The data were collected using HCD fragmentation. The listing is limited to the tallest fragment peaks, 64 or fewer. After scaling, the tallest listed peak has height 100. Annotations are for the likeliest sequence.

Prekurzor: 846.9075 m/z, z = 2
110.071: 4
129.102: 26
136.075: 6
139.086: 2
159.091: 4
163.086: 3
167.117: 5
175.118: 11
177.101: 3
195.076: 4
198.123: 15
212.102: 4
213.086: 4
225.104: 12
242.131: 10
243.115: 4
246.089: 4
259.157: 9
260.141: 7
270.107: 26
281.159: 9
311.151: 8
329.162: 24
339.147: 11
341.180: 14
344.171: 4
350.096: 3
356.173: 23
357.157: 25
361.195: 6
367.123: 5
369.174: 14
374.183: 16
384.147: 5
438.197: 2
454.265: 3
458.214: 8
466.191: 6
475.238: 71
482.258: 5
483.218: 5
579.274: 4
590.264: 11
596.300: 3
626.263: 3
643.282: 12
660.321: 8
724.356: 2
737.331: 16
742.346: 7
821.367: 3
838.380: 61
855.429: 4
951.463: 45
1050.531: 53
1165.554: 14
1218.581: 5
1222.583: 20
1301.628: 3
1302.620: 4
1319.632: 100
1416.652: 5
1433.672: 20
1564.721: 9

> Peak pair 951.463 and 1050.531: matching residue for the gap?
The gap equals 99.068 and corresponds to valine (V), which has a residue mass of 99.068.

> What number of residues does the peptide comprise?
Residue count: 14.

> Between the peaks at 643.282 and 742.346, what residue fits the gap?
A difference of 99.064 is observed; it matches valine (V), residue mass 99.068.

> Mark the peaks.
175.118	y1
361.195	y2
475.238	y3
590.264	y4
737.331	y5
838.380	y6
951.463	y7
1050.531	y8
1165.554	y9
1222.583	y10
1319.632	y11
660.321	y11(2+)
1433.672	y12
1564.721	y13
260.141	b2
374.183	b3
643.282	b6
742.346	b7
855.429	b8
1218.581	b11
344.171	y2-NH3
458.214	y3-NH3
1301.628	y11-H2O
1416.652	y12-NH3
242.131	b2-H2O
243.115	b2-NH3
356.173	b3-H2O
357.157	b3-NH3
626.263	b6-NH3
212.102	NP internal
246.089	MN internal
270.107	PGD internal
369.174	PGDV internal
384.147	NPGD internal
482.258	PGDVI internal
159.091	imm W
1302.620	y11-H2O isotope

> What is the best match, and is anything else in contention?
KMNPGDVITFDNWR
Chance of being right: 99%